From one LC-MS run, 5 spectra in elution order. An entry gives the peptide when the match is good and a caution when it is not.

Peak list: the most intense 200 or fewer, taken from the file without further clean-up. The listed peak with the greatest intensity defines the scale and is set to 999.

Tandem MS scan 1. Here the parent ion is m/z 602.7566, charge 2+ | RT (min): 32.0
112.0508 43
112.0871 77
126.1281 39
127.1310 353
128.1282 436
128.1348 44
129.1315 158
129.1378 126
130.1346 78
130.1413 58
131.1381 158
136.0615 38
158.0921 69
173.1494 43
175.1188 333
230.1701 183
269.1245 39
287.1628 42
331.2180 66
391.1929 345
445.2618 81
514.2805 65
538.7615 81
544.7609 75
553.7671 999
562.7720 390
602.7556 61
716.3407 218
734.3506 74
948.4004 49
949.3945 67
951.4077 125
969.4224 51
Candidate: (tmt)-TNS(ph)SDSER
How sure: fair
Runners-up: (tmt)-TNSS(ph)DSER - speculative
Localization is not certain.
Protein match: Phosphofurin acidic cluster sorting protein 1 (Pacs1, Q8K212); Protein positions: 524-531
Fragment matches (best match):
Imm-R-NH3: 112.09
reporter: 126.13
reporter: 127.13
reporter: 128.13
reporter: 128.13
reporter: 129.13
reporter: 129.14
reporter: 130.13
reporter: 130.14
reporter: 131.14
y1-NH3: 158.09
y1: 175.12
cleaved tag: 230.17
b1: 331.22
y3: 391.19
b2: 445.26
b3-H3PO4: 514.28
parent-H3PO4(2+): 553.77
parent(2+): 602.76
b5-H3PO4: 716.34

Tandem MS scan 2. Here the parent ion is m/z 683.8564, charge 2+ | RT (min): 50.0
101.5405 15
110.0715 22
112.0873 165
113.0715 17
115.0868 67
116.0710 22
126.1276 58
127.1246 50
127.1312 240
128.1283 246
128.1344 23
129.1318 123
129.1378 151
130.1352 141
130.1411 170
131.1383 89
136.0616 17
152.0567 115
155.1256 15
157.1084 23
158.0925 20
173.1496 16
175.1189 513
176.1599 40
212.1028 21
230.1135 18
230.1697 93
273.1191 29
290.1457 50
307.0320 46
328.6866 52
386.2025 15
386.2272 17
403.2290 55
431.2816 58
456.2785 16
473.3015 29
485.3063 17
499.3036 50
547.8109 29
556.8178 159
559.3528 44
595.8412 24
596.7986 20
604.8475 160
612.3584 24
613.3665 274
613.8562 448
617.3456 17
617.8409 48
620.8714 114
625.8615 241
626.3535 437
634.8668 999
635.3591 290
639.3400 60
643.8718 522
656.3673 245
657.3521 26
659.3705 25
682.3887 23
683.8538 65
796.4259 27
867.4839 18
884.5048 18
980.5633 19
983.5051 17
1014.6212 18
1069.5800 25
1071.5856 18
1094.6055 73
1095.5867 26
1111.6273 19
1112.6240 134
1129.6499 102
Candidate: (tmt)-SRNS(ph)PLLDR
How sure: firm
Runners-up: none
Chemical formula: C51[13C]4H97N17[15N]O20P; Precursor error: +1.0 ppm; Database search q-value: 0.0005; Protein match: Serine/threonine-protein kinase MARK2 (Mark2, Q05512); Protein positions: 480-488
Fragment matches:
Imm-R-NH3: 112.09
reporter: 126.13
reporter: 127.12
reporter: 127.13
reporter: 128.13
reporter: 128.13
reporter: 129.13
reporter: 129.14
reporter: 130.14
reporter: 130.14
reporter: 131.14
y1-H2O: 157.11
y1-NH3: 158.09
y1: 175.12
cleaved tag: 230.17
y2-NH3: 273.12
y2: 290.15
b4-H3PO4(2+): 328.69
y3-NH3: 386.20
y3: 403.23
b2-NH3: 456.28
b2: 473.30
b8-H3PO4(2+): 547.81
a3: 559.35
b8(2+): 596.80
y5: 613.37
parent-H3PO4(2+): 634.87
b4-H3PO4: 656.37
parent(2+): 683.85
y7-H3PO4: 796.43
b8-H3PO4: 1094.61

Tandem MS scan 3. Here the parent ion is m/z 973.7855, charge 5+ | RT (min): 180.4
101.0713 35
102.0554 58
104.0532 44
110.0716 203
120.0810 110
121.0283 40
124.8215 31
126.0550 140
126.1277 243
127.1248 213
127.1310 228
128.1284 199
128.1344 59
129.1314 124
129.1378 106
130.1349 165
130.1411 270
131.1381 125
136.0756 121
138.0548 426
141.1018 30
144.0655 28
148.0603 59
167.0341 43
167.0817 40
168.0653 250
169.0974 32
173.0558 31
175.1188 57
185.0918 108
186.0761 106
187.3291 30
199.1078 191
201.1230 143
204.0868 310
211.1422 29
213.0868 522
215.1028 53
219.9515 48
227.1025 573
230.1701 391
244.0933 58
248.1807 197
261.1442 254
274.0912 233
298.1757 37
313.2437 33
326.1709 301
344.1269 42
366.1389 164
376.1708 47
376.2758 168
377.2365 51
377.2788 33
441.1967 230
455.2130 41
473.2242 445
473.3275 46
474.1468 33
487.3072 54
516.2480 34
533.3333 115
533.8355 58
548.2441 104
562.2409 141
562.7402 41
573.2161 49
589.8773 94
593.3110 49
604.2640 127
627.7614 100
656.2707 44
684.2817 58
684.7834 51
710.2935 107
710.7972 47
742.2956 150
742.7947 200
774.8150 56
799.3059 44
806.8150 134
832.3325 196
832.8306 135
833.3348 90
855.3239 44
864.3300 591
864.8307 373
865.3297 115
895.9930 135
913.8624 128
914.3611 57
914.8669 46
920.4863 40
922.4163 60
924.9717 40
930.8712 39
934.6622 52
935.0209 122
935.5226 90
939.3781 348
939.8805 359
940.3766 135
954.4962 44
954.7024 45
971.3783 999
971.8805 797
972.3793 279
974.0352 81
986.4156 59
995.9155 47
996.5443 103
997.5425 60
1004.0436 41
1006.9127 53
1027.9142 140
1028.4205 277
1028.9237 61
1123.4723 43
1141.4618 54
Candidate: (tmt)-FSEM(ox)MDHMGGDEDVDLPEVDGADDDS(ph)QDS(ph)DDEK(tmt)MPDLE
How sure: tentative
Runners-up: (tmt)-FSEMM(ox)DHMGGDEDVDLPEVDGADDDS(ph)QDS(ph)DDEK(tmt)MPDLE - speculative
Localization is not certain.
Protein match: Prostaglandin E synthase 3 (Ptges3, Q9R0Q7); Protein positions: 123-160
Fragment matches (best match):
Imm-Q: 101.07
Imm-E: 102.06
Imm-M: 104.05
Imm-H: 110.07
Imm-F: 120.08
reporter: 126.13
reporter: 127.12
reporter: 127.13
reporter: 128.13
reporter: 128.13
reporter: 129.13
reporter: 129.14
reporter: 130.13
reporter: 130.14
reporter: 131.14
y1: 148.06
cleaved tag: 230.17
int. DGA: 244.09
y2: 261.14
int. DLP: 326.17
int. MPD: 344.13
y3: 376.17
b1: 377.24
int. PEVD: 441.20
y4-H2O: 455.21
y4: 473.22
b7(2+): 562.24
b7(2+) M+1: 562.74
b3: 593.31
y5: 604.26
b8(2+): 627.76
b9(2+): 656.27
b11(2+): 742.30
b11(2+) M+1: 742.79
b12(2+): 806.82
b13-H2O(2+): 855.32
b13(2+): 864.33
b13(2+) M+1: 864.83
b13(2+) M+2: 865.33
b14(2+): 913.86
b14(2+) M+1: 914.36
b14(2+) M+2: 914.87
b6-CH4SO: 922.42
b15(2+): 971.38
b15(2+) M+1: 971.88
b15(2+) M+2: 972.38
b6: 986.42
b16(2+): 1027.91
b16(2+) M+1: 1028.42
b16(2+) M+2: 1028.92
b7: 1123.47

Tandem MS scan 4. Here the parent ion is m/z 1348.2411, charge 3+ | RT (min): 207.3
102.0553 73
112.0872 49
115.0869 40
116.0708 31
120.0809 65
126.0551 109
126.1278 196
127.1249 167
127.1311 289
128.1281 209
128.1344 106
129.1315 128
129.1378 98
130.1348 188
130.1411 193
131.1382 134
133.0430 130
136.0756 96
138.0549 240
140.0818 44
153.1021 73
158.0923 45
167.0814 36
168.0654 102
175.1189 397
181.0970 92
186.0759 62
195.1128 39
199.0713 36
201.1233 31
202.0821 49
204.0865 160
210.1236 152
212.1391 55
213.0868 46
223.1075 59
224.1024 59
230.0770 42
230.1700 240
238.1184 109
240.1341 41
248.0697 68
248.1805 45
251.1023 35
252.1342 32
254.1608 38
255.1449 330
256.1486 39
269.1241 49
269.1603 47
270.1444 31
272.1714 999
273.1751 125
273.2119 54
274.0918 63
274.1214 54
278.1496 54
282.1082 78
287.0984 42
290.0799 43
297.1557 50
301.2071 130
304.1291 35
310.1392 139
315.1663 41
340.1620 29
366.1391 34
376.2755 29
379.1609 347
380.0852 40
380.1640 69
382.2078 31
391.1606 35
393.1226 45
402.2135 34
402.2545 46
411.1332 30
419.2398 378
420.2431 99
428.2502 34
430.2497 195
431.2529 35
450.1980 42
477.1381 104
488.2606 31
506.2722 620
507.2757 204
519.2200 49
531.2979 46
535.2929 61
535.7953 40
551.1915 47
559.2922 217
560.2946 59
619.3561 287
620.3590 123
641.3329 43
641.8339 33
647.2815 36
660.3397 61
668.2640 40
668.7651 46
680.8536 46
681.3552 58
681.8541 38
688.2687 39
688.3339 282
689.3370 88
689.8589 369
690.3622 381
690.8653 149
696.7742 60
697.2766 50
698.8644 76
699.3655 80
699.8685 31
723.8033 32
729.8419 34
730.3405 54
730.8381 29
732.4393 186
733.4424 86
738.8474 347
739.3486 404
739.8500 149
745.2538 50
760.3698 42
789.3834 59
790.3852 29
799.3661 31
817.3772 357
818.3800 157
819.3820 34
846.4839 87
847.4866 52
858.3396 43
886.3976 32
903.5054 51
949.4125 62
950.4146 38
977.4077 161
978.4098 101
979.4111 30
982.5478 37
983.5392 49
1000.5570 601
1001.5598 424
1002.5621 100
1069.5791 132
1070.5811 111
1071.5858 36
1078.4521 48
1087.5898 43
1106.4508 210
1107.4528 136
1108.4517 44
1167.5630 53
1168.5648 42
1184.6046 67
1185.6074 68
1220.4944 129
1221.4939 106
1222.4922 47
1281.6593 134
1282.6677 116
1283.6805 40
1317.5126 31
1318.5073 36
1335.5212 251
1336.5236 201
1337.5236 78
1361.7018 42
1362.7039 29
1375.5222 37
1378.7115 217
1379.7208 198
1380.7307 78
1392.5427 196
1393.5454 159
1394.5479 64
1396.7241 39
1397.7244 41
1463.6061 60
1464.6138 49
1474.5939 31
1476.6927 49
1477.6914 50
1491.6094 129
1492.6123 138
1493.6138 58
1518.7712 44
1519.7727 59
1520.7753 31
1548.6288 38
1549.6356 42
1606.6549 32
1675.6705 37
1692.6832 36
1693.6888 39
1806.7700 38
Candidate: (tmt)-AEEEEC(cam)ENDGVGGSLLC(cam)SYGT(ph)PPDS(ph)PGNLLSFPR
How sure: tentative
Runners-up: (tmt)-AEEEEC(cam)ENDGVGGSLLC(cam)S(ph)YGTPPDS(ph)PGNLLSFPR - speculative; (tmt)-AEEEEC(cam)ENDGVGGS(ph)LLC(cam)SYGTPPDS(ph)PGNLLSFPR - speculative
Localization is not certain.
Protein match: Phosphatidylinositol 5-phosphate 4-kinase type-2 beta (Pip4k2b, Q80XI4); Protein positions: 302-335
Fragment matches (best match):
Imm-E: 102.06
Imm-R-NH3: 112.09
Imm-F: 120.08
reporter: 126.13
reporter: 127.12
reporter: 127.13
reporter: 128.13
reporter: 128.13
reporter: 129.13
reporter: 129.14
reporter: 130.13
reporter: 130.14
reporter: 131.14
Imm-C(cam): 133.04
Imm-Y: 136.08
y1-NH3: 158.09
y1: 175.12
int. PP: 195.11
int. SL: 201.12
int. GGS: 202.08
y3(2+): 210.12
int. PD: 213.09
int. SY-CO: 223.11
int. ND: 230.08
cleaved tag: 230.17
int. C(cam)S: 248.07
int. SY: 251.10
y2-H2O: 254.16
y2-NH3: 255.14
y2-NH3 M+1: 256.15
int. PGN: 269.12
y2: 272.17
y2 M+1: 273.18
a1: 273.21
int. LC(cam): 274.12
int. NDG: 287.10
int. EC(cam): 290.08
b1: 301.21
int. PPD: 310.14
int. GGSL: 315.17
int. PDS(ph): 380.09
int. PGNL: 382.21
int. C(cam)SY-H2O: 393.12
y3-NH3: 402.21
a2: 402.25
int. C(cam)SY: 411.13
y3: 419.24
y3 M+1: 420.24
int. NLLS: 428.25
b2: 430.25
b2 M+1: 431.25
int. PPDS(ph): 477.14
y4-H2O: 488.26
y4: 506.27
y4 M+1: 507.28
a3: 531.30
y10-H3PO4(2+): 535.29
y10-H3PO4(2+) M+1: 535.80
b3: 559.29
b3 M+1: 560.29
y5: 619.36
y5 M+1: 620.36
y12-H3PO4(2+): 641.33
y12-H3PO4(2+) M+1: 641.83
a4: 660.34
b4: 688.33
b4 M+1: 689.34
y13-H3PO4(2+): 689.86
y13-H3PO4(2+) M+1: 690.36
y13-H3PO4(2+) M+2: 690.87
y13-H2O(2+): 729.84
y13-NH3(2+): 730.34
y13-NH3(2+) M+1: 730.84
y6: 732.44
y6 M+1: 733.44
y13(2+): 738.85
y13(2+) M+1: 739.35
y13(2+) M+2: 739.85
a5: 789.38
a5 M+1: 790.39
b5-H2O: 799.37
b5: 817.38
b5 M+1: 818.38
b5 M+2: 819.38
y7: 846.48
y7 M+1: 847.49
y8: 903.51
a6: 949.41
a6 M+1: 950.41
b6: 977.41
b6 M+1: 978.41
b6 M+2: 979.41
y9-H2O: 982.55
y9-NH3: 983.54
y9: 1000.56
y9 M+1: 1001.56
y9 M+2: 1002.56
y10-H3PO4: 1069.58
y10-H3PO4 M+1: 1070.58
y10-H3PO4 M+2: 1071.59
a7: 1078.45
b7: 1106.45
b7 M+1: 1107.45
b7 M+2: 1108.45
y10: 1167.56
y10 M+1: 1168.56
y11-H3PO4: 1184.60
y11-H3PO4 M+1: 1185.61
b8: 1220.49
b8 M+1: 1221.49
b8 M+2: 1222.49
y12-H3PO4: 1281.66
y12-H3PO4 M+1: 1282.67
y12-H3PO4 M+2: 1283.68
b9-H2O: 1317.51
b9-H2O M+1: 1318.51
b9: 1335.52
b9 M+1: 1336.52
b9 M+2: 1337.52
b10-NH3: 1375.52
y13-H3PO4: 1378.71
y13-H3PO4 M+1: 1379.72
y13-H3PO4 M+2: 1380.73
b10: 1392.54
b10 M+1: 1393.55
b10 M+2: 1394.55
a11: 1463.61
a11 M+1: 1464.61
b11-NH3: 1474.59
y13: 1476.69
y13 M+1: 1477.69
b11: 1491.61
b11 M+1: 1492.61
b11 M+2: 1493.61
b12: 1548.63
b12 M+1: 1549.64
b14-NH3: 1675.67
b14: 1692.68
b14 M+1: 1693.69

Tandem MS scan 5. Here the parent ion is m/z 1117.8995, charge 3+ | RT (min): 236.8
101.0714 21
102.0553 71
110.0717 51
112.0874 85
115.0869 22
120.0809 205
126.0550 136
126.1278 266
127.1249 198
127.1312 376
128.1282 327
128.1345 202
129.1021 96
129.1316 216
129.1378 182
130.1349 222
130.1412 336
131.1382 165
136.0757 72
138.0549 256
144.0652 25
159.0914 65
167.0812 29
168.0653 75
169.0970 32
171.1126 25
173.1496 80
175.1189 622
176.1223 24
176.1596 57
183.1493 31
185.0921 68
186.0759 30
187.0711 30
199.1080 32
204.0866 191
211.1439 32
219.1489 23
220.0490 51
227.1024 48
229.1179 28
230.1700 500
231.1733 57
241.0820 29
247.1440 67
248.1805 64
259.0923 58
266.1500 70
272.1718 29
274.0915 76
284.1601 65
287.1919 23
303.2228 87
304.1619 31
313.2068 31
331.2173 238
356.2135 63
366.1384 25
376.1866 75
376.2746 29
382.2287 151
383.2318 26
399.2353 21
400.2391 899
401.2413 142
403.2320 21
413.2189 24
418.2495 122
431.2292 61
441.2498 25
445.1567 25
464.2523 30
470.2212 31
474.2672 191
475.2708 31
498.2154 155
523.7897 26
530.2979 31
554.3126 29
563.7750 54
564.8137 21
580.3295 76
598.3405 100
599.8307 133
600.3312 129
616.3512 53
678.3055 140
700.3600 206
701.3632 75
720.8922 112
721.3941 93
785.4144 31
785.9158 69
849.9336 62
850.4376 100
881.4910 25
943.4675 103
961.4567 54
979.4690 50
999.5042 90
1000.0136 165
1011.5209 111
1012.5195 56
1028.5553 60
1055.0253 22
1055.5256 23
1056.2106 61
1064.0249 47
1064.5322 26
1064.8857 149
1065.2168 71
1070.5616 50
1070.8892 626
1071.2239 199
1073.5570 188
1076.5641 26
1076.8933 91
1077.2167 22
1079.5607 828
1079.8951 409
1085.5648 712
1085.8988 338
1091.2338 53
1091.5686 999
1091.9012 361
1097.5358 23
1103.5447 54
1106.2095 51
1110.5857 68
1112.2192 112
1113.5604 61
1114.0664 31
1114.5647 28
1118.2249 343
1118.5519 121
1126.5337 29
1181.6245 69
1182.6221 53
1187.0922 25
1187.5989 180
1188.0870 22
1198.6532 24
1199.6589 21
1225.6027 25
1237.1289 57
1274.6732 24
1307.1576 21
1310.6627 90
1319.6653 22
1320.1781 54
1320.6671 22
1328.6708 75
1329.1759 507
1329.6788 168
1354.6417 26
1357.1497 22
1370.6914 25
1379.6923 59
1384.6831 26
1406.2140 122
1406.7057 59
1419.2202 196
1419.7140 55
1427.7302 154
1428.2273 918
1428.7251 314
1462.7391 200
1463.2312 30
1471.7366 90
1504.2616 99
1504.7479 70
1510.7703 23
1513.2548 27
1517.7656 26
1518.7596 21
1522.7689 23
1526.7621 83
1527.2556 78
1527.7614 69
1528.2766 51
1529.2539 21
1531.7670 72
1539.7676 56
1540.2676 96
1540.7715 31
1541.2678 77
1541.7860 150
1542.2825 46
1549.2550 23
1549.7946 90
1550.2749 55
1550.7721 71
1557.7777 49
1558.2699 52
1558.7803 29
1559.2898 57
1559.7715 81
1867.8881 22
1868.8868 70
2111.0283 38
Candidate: (tmt)-TS(ph)PTPSVFVELGEEELEAVTARPEAVER
How sure: good
Runners-up: none
Chemical formula: C140[13C]4H233N35[15N]O53P; Precursor error: +8.4 ppm; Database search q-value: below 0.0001; Protein match: Bcl-2-like protein 13 (Bcl2l13, P59017); Protein positions: 342-369
Fragment matches:
Imm-E: 102.06
Imm-R-NH3: 112.09
Imm-F: 120.08
reporter: 126.13
reporter: 127.12
reporter: 127.13
reporter: 128.13
reporter: 128.13
reporter: 129.13
reporter: 129.14
reporter: 130.13
reporter: 130.14
reporter: 131.14
y1: 175.12
y1 M+1: 176.12
cleaved tag: 230.17
cleaved tag M+1: 231.17
int. PSV-H2O: 266.15
int. PSV: 284.16
a1: 303.22
y2: 304.16
b1: 331.22
int. FVE: 376.19
b2-H3PO4: 400.24
b2-H3PO4 M+1: 401.24
y3: 403.23
int. PSVF: 431.23
int. GEEE: 445.16
y8(2+): 464.25
a2: 470.22
y4: 474.27
y4 M+1: 475.27
b2: 498.22
int. PSVFV: 530.30
b4-H3PO4: 598.34
y11(2+): 599.83
y11(2+) M+1: 600.33
b4-H2O: 678.31
y6: 700.36
y6 M+1: 701.36
y13(2+): 720.89
y13(2+) M+1: 721.39
y14(2+): 785.41
y15(2+): 849.93
y15(2+) M+1: 850.44
b7-H3PO4: 881.49
b7-H2O: 961.46
b7: 979.47
y18(2+): 999.50
y18(2+) M+1: 1000.01
y9-NH3: 1011.52
y9-NH3 M+1: 1012.52
y9: 1028.56
y19-H2O(2+): 1055.03
y19-H2O(2+) M+1: 1055.53
y19(2+): 1064.02
y19(2+) M+1: 1064.53
y10-NH3: 1110.59
parent-NH3(3+): 1112.22
y20(2+): 1113.56
y20(2+) M+1: 1114.07
y20(2+) M+2: 1114.56
b8: 1126.53
y11-NH3: 1181.62
y11-NH3 M+1: 1182.62
y21(2+): 1187.09
y11: 1198.65
y11 M+1: 1199.66
b9: 1225.60
y12-NH3: 1310.66
y24-H2O(2+): 1319.67
y24-H2O(2+) M+1: 1320.18
y24(2+): 1328.67
b10: 1354.64
y25-NH3(2+): 1370.69
y26-NH3(2+): 1419.22
y26-NH3(2+) M+1: 1419.71
y26(2+): 1427.73
y17-NH3: 1867.89

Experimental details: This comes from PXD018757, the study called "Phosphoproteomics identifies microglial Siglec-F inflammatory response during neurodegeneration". Species of origin: Mus musculus. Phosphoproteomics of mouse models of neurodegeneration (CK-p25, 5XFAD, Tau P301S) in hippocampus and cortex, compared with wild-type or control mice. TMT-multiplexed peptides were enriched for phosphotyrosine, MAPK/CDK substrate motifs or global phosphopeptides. The sample: method: TMT labelled, phosphopeptide enrichment, LC-MS/MS. Proteolytic enzyme: trypsin. Peptide fragmentation: HCD.